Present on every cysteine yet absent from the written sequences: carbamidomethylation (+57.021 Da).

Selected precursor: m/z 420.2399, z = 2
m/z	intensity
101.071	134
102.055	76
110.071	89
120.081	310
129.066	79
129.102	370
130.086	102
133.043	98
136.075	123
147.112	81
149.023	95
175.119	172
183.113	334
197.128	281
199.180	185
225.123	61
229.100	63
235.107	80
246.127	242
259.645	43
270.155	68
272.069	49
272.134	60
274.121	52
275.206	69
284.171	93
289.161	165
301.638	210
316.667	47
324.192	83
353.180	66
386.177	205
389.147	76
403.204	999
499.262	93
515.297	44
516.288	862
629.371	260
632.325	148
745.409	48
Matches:
  (-17.03)-QVLLNNR | firm, 99%
Modifications: cyclisation to pyroglutamate on the N-terminus
Calculated mass: 838.4661 Da
Precursor error: -1.0 ppm
Share of listed intensity explained: 50%
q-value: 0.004
Observed mass: 838.465 Da
Residues whose order the peaks leave open: Q1-V2
Assigned peaks: [(101.071, "imm(Q)"), (175.119, "y1"), (183.113, "a2"), (272.134, "y2-NH3"), (289.161, "y2"), (324.192, "b3"), (386.177, "y3-NH3"), (403.204, "y3"), (499.262, "y4-NH3"), (516.288, "y4"), (629.371, "y5")]

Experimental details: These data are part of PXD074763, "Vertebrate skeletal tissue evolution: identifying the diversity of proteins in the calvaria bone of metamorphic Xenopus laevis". Sample from Xenopus laevis. Experimental condition: material: calvaria bone (frontoparietal); time: stage NF60 (metamorphic tadpole). The proteins had been digested by trypsin. Acquisition details: instrument Q Exactive HF-X, fragmentation HCD.